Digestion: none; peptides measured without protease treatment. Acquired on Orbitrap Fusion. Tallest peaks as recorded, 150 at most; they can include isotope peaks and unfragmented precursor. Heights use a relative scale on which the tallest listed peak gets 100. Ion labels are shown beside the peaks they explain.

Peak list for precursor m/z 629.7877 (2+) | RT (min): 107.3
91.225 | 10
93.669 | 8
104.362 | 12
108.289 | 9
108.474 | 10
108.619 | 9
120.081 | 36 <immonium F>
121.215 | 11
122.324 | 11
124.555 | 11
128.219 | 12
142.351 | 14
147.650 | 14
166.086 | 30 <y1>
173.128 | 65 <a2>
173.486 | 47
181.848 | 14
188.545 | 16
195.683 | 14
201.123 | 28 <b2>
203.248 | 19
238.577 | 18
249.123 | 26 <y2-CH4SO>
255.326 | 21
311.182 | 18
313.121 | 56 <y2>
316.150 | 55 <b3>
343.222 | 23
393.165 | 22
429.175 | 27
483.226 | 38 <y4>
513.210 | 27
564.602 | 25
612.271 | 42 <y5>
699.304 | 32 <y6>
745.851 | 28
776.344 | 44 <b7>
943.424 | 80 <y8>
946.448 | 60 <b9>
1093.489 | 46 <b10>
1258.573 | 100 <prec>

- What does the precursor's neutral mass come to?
  Neutral mass = 2 × (m/z − 1.00728) = 1257.561 Da.

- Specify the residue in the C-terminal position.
  Phenylalanine [F].

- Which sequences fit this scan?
  SLDPFSEGIM(ox)F, 99%

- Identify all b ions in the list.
  b2, b3, b7, b9 and b10.